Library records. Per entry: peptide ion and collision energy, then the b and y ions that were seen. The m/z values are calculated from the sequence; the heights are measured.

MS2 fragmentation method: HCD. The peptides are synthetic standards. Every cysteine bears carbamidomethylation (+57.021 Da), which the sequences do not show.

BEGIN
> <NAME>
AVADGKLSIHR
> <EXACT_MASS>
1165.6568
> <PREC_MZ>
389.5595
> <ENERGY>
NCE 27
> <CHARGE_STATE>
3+
#M/Z|Abund|Ion
171.113|20|b2+
175.119|11|y1+
242.150|1|b3+
312.178|8|y2+
313.193|1|y5++
377.240|4|y6++
405.751|36|y7++
425.262|6|y3+
463.264|22|y8++
498.783|100|y9++
512.294|35|y4+
548.317|11|y10++
625.378|42|y5+
753.473|2|y6+
810.494|5|y7+
925.521|1|y8+
END

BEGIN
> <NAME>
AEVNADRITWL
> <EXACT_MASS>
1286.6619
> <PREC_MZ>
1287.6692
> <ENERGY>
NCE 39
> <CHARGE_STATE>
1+
#M/Z|Abund|Ion
201.087|100|b2+
300.155|41|b3+
318.181|13|y2+
414.198|27|b4+
485.235|30|b5+
600.262|11|b6+
688.414|87|y5+
756.363|57|b7+
874.478|10|y7+
988.521|25|y8+
1087.589|26|y9+
1156.575|9|b10+
END

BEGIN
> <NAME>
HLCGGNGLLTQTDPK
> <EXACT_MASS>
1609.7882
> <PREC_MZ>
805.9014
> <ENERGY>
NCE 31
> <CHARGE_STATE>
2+
#M/Z|Abund|Ion
147.113|14|y1+
244.166|100|y2+
251.150|52|b2+
411.181|2|b3+
468.202|3|b4+
588.299|3|y5+
639.267|4|b6+
696.288|4|b7+
809.372|5|b8+
922.456|10|b9+
1023.504|4|b10+
1151.563|4|b11+
1200.622|11|y12+
1360.653|17|y13+
1367.637|25|b13+
END

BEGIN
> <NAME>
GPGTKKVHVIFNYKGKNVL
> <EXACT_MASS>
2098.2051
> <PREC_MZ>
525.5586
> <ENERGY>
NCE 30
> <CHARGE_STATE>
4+
#M/Z|Abund|Ion
132.102|100|y1+
155.081|35|b2+
212.103|11|b3+
231.170|18|y2+
269.161|4|b8+++
313.151|10|b4+
329.716|4|y6++
334.708|4|b7++
399.233|19|y10+++
403.238|67|b8++
411.248|10|y7++
441.246|4|b5+
452.772|64|b9++
468.269|15|y8++
477.942|21|y12+++
509.314|46|b10++
510.965|10|y13+++
530.330|58|y5+
541.803|15|y9++
569.341|11|b6+
582.848|24|b11++
585.674|21|b16+++
596.361|26|y15+++
598.345|31|y10++
623.688|74|b17+++
630.044|14|y16+++
639.870|53|b12++
647.880|24|y11++
649.051|75|y17+++
656.711|69|b18+++
658.425|19|y6+
668.409|10|b7+
681.402|4|y18+++
716.409|12|y12++
721.401|35|b13++
829.991|6|y14++
904.536|4|b9+
935.531|7|y8+
1082.599|7|y9+
END